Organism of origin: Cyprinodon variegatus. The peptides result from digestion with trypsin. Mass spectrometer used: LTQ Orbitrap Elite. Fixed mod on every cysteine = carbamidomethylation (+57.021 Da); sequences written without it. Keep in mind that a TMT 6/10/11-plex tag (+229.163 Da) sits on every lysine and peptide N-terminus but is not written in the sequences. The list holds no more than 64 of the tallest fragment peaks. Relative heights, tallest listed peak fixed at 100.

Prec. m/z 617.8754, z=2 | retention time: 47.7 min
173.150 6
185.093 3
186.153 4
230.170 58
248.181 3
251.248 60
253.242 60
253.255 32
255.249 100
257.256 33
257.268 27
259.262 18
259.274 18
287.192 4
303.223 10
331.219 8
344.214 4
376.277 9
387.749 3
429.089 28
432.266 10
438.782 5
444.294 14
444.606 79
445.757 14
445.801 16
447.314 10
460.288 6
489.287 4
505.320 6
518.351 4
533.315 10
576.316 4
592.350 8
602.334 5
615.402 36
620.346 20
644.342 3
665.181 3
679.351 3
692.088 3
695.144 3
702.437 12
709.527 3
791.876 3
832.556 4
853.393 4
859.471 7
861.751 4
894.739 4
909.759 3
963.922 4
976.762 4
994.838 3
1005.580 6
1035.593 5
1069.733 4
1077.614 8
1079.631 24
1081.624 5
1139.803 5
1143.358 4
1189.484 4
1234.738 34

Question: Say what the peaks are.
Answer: [(376.28, "y1"), (447.31, "y2"), (518.35, "y3"), (615.40, "y4"), (702.44, "y5"), (331.22, "b1"), (432.27, "b2"), (533.32, "b3"), (620.35, "b4"), (859.47, "b7"), (602.33, "b4-18"), (303.22, "a1"), (505.32, "a3"), (592.35, "a4"), (1234.74, "parent"), (230.17, "tag ion")]

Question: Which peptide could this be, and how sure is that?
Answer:
1) TTTSPAAK (confident, 99%)

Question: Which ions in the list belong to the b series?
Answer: b1, b2, b3, b4 and b7.